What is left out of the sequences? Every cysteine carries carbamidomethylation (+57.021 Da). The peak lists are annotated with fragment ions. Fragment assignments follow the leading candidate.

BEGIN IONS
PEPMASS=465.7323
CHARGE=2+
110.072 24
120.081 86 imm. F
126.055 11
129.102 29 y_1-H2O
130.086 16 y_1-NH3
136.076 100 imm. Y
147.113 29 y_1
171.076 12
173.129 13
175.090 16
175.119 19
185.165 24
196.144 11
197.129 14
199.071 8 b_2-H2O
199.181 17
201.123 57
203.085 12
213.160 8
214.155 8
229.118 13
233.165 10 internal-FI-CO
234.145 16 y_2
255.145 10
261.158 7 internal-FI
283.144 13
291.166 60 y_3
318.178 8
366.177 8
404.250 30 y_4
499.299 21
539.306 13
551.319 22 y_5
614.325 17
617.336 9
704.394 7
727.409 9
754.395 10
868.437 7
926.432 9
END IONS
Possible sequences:
- ESYFIGSK: secure
Mods: none | Elemental formula: C43H63N9O14 | Monoisotopic mass: 929.4494 Da | Precursor error: +0.6 ppm | Matched intensity: 51% | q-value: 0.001

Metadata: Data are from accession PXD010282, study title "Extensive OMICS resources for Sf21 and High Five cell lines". The study's record names Spodoptera frugiperda and Trichoplusia ni. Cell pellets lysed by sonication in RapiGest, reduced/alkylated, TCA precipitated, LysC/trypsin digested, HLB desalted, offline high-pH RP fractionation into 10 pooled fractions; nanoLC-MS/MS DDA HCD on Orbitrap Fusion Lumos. Experimental condition: strain: Sf21; material: cells; extract: tryptic peptides, high pH reversed-phase prefractionated; method: MaxQuant Andromeda peak list, HCD FTMS. Enzyme used for proteolysis: trypsin. The peak lists were processed by MaxQuant, which moves fragments of known charge to their 1+ m/z.